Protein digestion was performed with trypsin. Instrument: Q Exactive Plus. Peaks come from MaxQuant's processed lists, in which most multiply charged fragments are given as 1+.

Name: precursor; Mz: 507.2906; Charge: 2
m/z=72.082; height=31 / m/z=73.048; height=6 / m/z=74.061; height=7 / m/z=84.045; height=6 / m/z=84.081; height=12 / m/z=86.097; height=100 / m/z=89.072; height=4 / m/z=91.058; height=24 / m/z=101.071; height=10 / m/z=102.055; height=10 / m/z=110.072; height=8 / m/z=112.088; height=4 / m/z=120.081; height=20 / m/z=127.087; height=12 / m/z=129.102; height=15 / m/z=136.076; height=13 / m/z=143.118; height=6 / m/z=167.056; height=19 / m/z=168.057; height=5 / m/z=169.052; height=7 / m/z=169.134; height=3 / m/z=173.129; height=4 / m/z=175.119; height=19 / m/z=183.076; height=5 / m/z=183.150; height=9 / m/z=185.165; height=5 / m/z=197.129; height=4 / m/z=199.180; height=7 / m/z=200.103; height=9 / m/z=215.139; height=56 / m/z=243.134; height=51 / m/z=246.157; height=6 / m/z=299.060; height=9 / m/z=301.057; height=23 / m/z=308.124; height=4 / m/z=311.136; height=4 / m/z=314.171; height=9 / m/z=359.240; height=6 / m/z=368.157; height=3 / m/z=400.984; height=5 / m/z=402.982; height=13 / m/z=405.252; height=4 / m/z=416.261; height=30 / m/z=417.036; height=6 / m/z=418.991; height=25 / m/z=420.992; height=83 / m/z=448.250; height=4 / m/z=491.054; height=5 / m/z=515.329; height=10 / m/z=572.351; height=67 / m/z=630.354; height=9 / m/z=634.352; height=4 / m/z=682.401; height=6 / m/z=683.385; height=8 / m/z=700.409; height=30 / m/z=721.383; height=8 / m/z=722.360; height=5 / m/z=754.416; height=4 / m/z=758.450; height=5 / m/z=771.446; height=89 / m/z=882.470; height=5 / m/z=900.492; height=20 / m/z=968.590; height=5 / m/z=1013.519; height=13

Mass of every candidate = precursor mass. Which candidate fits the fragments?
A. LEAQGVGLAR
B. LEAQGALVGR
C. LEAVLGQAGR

Final answer: A, LEAQGVGLAR. Matched fragment ions of the b and y series: 11 for A, 9 for B and 6 for C.

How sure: 0.99
Fragment assignments: y1 at 175.12, y2 at 246.16, y3 at 359.24, y4 at 416.26, y5 at 515.33, y6 at 572.35, y7 at 700.41, y8 at 771.45, y9 at 900.49, b2 at 243.13, b3 at 314.17, y7-NH3 at 683.39, y8-NH3 at 754.42, a2 at 215.14, internal AQ at 200.10, imm. V at 72.08, imm. E-H2O at 84.05, imm. L/I at 86.10, imm. Q at 101.07, imm. E at 102.06, imm. R-NH3 at 112.09